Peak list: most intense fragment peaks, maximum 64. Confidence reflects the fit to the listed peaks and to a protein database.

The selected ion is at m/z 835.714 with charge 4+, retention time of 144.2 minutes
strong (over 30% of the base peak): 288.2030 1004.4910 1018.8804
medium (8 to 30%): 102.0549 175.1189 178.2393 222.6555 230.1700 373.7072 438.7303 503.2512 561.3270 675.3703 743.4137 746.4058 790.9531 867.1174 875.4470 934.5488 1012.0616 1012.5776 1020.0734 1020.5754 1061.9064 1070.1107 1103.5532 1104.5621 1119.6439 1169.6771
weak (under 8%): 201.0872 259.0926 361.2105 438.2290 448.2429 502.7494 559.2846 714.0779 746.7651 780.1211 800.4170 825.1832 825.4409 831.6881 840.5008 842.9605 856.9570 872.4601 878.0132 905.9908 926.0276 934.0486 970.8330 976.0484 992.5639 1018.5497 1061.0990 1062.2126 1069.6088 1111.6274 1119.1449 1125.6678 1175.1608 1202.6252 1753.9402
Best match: (tmt)-MSINAEEVVVGDLVEVK(tmt)GGDRIPADLR, probability 0.99
PTMs: a TMT 6/10/11-plex tag on the N-terminus and a TMT 6/10/11-plex tag on K17; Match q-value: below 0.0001; Protein's organism: Felis catus; Residues whose order the peaks leave open: G11-D12, L13-D20, R21-D25
Labelled peaks:
102.0549 Imm-E
175.1189 y1
230.1700 tag ion
288.2030 y2
361.2105 b1
448.2429 b2
561.3270 b3
675.3703 b4
746.4058 b5
840.5008 y7
875.4470 b6
934.0486 y15^2
934.5488 y15^2 13C
1004.4910 b7
1020.0734 y17^2
1020.5754 y17^2 13C
1061.0990 y18-17^2
1069.6088 y18^2
1103.5532 b8
1119.1449 y19^2
1119.6439 y19^2 13C
1202.6252 b9

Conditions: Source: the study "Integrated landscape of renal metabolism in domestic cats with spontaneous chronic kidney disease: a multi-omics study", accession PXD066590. Species sampled: Felis catus. Enzymatic digestion was performed using trypsin. Data were collected on Orbitrap Fusion Lumos.